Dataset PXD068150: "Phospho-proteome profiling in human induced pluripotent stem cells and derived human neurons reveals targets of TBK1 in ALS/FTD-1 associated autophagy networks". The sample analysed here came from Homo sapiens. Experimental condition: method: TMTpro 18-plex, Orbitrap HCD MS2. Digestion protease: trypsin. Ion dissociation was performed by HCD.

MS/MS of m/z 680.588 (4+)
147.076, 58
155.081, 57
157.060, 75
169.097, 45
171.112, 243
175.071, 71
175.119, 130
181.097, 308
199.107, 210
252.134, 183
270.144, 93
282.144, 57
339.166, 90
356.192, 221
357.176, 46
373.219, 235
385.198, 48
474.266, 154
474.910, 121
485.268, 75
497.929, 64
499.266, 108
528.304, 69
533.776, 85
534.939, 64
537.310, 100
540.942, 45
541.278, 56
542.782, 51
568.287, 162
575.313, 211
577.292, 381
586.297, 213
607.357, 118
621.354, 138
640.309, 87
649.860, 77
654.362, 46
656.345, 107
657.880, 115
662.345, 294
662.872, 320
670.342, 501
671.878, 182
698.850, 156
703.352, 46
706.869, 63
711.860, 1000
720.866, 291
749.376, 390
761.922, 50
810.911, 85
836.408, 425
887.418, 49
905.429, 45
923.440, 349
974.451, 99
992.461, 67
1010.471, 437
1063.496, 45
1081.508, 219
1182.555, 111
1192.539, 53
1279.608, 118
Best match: [TMTpro]-RRS[Phospho]NVSSPATPTASSSSSTTPTR
How sure: medium, 75%
Not ruled out: [TMTpro]-RRSNVS[Phospho]SPATPTASSSSSTTPTR (very low, 15%); [TMTpro]-RRSNVSS[Phospho]PATPTASSSSSTTPTR (very low, 10%)
Organism: Homo sapiens | Neutral mass: 2718.323 Da
Annotation, assuming the first: 175.119 is y1, 373.219 is y3, 474.266 is y4, 575.313 is y5, 662.345 is y6, 749.376 is y7, 836.408 is y8, 923.440 is y9, 1010.471 is y10, 1081.508 is y11, 1182.555 is y12, 1279.608 is y13, 640.309 is y13(2+), 499.266 is b5(2+), 542.782 is b6(2+), 586.297 is b7(2+), 670.342 is b9(2+), 720.866 is b10(2+), 356.192 is y3-17, 905.429 is y9-18, 992.461 is y10-18, 1063.496 is y11-18, 533.776 is b6-18(2+), 537.310 is b7-98(2+), 577.292 is b7-18(2+), 621.354 is b9-98(2+), 671.878 is b10-98(2+), 711.860 is b10-18(2+), 810.911 is b12-18(2+), 147.076 is internal-SS-28, 157.060 is internal-SS-18, 169.097 is internal-PA, 171.112 is internal-TP-28, 175.071 is internal-SS, 181.097 is internal-TP-18, 199.107 is internal-TP, 252.134 is internal-PAT-18, 270.144 is internal-PAT, 357.176 is internal-SPAT